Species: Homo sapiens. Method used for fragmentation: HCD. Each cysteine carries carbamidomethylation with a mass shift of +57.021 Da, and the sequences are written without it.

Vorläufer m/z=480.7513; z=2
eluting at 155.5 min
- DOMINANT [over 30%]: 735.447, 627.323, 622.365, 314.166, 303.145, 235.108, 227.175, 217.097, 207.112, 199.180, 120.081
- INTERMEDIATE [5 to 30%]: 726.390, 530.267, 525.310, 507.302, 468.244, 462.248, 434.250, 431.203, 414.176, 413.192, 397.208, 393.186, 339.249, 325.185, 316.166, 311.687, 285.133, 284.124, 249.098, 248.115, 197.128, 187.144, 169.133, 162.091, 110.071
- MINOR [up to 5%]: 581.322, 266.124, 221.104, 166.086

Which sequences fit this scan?
FSVPVQHF
Confidence: confident, 99%

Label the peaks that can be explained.
110.071 is immonium H; 120.081 is immonium F; 166.086 is y1; 169.133 is VP-CO internal; 197.128 is VP internal; 207.112 is a2; 217.097 is b2-H2O; 235.108 is b2; 266.124 is QH internal; 285.133 is y2-H2O; 303.145 is y2; 314.166 is y5++; 316.166 is b3-H2O; 325.185 is PVQ internal; 413.192 is y3-H2O; 414.176 is y3-NH3; 431.203 is y3; 462.248 is PVQH internal; 530.267 is y4; 627.323 is y5; 726.390 is y6